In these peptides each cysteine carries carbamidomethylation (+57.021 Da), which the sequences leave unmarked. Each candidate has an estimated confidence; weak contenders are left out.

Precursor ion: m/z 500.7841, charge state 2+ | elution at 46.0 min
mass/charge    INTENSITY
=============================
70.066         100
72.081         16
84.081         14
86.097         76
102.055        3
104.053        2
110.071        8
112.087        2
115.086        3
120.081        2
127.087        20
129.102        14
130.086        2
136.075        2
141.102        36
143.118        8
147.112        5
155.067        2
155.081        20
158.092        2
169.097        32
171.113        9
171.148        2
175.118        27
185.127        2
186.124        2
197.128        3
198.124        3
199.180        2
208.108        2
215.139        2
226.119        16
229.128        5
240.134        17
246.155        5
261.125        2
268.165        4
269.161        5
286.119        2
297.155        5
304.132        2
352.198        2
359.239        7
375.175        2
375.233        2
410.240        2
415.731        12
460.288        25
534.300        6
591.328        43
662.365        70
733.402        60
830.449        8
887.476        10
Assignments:
mz,ion
175.118,y1 +R
246.155,y2 +A
359.239,y3 +L
460.288,y4 +T
591.328,y5 +M
662.365,y6 +A
733.402,y7 +A
830.449,y8 +P
415.731,y8 2+
887.476,y9 +G
171.113,b2 +LG
268.165,b3 +P
410.240,b5 +AA
158.092,y1-NH3
229.128,y2-NH3
143.118,a2
127.087,internal GP-CO
141.102,internal PA-CO
155.081,internal GP
169.097,internal PA
185.127,internal LA
197.128,internal TL-H2O
215.139,internal TL
226.119,internal GPA
240.134,internal PAA
286.119,internal AMT-H2O
297.155,internal GPAA
304.132,internal AMT
70.066,imm. P
86.097,imm. L/I
104.053,imm. M
112.087,imm. R-NH3
Possible sequences:
#1 LGPAAMTLAR: 0.65
#2 IGPAAMTLAR: 0.35

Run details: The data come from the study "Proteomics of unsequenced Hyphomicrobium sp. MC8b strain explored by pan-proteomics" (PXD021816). Organism: Hyphomicrobium sp. MC8b. Cell pellets lysed in LDS buffer with bead beating; short SDS-PAGE, single gel band in-gel trypsin digestion; nanoLC C18 90-min gradient on Q Exactive HF, Top20 data-dependent HCD, label-free quantification. Sample conditions: strain: MC8b; material: cells; medium: mineral minimal medium; time: exponential phase; genome: PRJEB40967. enzyme=trypsin. The spectra were recorded on Q Exactive HF.